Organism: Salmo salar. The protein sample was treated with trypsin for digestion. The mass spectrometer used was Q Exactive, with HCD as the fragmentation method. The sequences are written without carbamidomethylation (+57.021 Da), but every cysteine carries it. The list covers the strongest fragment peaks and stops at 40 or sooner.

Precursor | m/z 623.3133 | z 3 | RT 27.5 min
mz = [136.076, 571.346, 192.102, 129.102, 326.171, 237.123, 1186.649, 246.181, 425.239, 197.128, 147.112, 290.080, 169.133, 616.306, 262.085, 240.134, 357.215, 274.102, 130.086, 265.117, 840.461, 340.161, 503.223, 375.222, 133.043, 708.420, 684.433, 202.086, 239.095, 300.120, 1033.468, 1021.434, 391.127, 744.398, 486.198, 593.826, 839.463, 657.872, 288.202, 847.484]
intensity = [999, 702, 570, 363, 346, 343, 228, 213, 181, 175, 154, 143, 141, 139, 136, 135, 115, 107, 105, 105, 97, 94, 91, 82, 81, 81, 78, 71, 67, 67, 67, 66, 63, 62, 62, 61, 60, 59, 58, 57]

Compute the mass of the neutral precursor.
It is 1866.918 Da, since (m/z − 1.00728) × 3 gives that value.

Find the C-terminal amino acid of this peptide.
It is lysine (K).

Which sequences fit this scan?
YTCEKPGGQYIPVEVK (prob. 0.99)

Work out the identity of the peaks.
imm(Y) (136.076), y5 (571.346), y1-H2O (129.102), int(PVE) (326.171), a2 (237.123), y11 (1186.649), y2 (246.181), int(PVEV) (425.239), int(PV) (197.128), y1 (147.112), int(CE) (290.080), int(PV-CO) (169.133), int(PGGQYI) (616.306), int(TC) (262.085), y3-H2O (357.215), y1-NH3 (130.086), b2 (265.117), int(PGGQ) (340.161), int(PGGQY) (503.223), y3 (375.222), imm(C(cam)) (133.043), y6 (684.433), b9 (1021.434), int(TCE) (391.127), y11^2+ (593.826), y12^2+ (657.872), y7 (847.484)